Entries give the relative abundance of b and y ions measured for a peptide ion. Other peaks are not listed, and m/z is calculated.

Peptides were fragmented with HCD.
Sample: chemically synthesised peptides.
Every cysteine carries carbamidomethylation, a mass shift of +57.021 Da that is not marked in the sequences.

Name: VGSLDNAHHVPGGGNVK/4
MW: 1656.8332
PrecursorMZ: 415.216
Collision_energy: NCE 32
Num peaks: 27
147.113 12 y1
157.097 10 b2
244.129 3 b3
246.181 4 y2
314.674 54 y7^2
360.224 3 y3
417.246 3 y4
432.738 2 y9^2
466.223 6 b9^2
472.240 2 b5
472.244 2 y14^3
474.267 11 y5
501.267 8 y10^2
520.262 1 y16^3
531.289 45 y6
536.786 3 y11^2
564.283 1 b11^2
593.807 7 y12^2
628.341 100 y7
651.321 22 y13^2
707.863 8 y14^2
727.410 13 y8
794.379 5 b8
864.469 10 y9
931.438 8 b9
1001.528 1 y10
1072.565 1 y11

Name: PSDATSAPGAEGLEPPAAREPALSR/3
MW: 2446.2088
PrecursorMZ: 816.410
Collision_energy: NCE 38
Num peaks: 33
175.119 22 y1
185.092 14 b2
262.151 4 y2
272.166 2 y5^2
300.119 63 b3
371.156 26 b4
375.235 2 y3
446.272 1 y4
472.204 5 b5
534.301 3 y10^2
543.325 32 y5
559.236 3 b6
582.828 100 y11^2
630.273 2 b7
647.349 3 y12^2
672.367 5 y6
703.891 2 y13^2
727.326 1 b8
732.402 21 y14^2
796.923 5 y15^2
832.442 4 y16^2
860.952 8 y17^2
909.479 73 y18^2
944.997 11 y19^2
988.513 16 y20^2
1039.037 11 y21^2
1067.596 1 y10
1074.556 5 y22^2
1132.069 3 y23^2
1164.648 9 y11
1175.585 5 y24^2
1293.691 1 y12
1463.797 1 y14